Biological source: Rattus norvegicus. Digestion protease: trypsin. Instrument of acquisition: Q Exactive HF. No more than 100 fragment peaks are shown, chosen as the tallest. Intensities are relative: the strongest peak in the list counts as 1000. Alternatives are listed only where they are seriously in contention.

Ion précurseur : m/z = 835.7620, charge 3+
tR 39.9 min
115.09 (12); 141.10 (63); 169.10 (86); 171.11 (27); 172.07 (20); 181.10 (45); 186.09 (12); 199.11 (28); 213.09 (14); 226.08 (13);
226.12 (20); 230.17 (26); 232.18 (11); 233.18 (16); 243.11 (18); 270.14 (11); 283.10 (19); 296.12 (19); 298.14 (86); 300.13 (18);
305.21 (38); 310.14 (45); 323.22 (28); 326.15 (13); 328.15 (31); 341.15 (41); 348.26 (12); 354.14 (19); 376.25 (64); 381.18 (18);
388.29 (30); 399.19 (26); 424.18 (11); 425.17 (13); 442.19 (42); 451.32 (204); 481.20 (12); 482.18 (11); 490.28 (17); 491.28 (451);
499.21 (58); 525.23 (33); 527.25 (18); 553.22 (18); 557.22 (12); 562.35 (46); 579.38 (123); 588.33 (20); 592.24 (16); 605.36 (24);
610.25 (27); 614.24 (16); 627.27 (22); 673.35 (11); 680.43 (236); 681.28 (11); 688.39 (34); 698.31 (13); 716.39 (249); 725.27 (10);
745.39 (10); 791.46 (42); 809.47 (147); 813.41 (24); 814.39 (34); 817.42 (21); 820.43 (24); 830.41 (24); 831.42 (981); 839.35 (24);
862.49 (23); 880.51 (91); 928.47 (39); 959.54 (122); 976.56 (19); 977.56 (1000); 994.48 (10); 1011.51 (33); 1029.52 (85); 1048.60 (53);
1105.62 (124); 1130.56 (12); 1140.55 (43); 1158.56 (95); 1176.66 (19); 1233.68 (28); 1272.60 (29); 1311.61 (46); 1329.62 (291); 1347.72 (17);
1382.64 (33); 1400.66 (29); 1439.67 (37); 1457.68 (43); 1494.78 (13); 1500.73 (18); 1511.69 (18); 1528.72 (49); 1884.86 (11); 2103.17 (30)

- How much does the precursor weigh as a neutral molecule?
  2504.264 Da, the result of (m/z minus 1.00728) times 3.

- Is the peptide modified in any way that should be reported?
  Yes, as follows: a TMTpro tag on the N-terminus and a TMTpro tag on K19.

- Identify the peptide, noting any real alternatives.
  [TMTpro]-ADPQDPTENGAGAPAETQK[TMTpro] (secure, 99%)

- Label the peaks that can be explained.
  internal AP-CO	141.10
internal AP	169.10
internal PT-CO	171.11
internal NG	172.07
internal PT-H2O	181.10
internal GAG	186.09
internal PT	199.11
internal DP	213.09
internal PQ	226.12
internal NGA	243.11
internal PAE	298.14
internal NGAG	300.13
cleaved tag	305.21
internal PTE-H2O	310.14
internal PTE	328.15
internal DPQ	341.15
a1	348.26
b1	376.25
internal PAET	399.19
internal QDPT	442.19
y1	451.32
b2	491.28
internal PTENG	499.21
internal PAETQ	527.25
y2-NH3	562.35
y2	579.38
b3	588.33
y3	680.43
a4	688.39
b4	716.39
y4-H2O	791.46
y4	809.47
b5-H2O	813.41
b5-NH3	814.39
b5	831.42
y5-H2O	862.49
y5	880.51
b6	928.47
y6-H2O	959.54
y6	977.56
b7-H2O	1011.51
b7	1029.52
y7	1048.60
y8	1105.62
a8	1130.56
b8-H2O	1140.55
b8	1158.56
y9	1176.66
y10	1233.68
b9	1272.60
b10-H2O	1311.61
b10	1329.62
y11	1347.72
b11	1400.66
b12-H2O	1439.67
b12	1457.68
a13	1500.73
b13-NH3	1511.69
b13	1528.72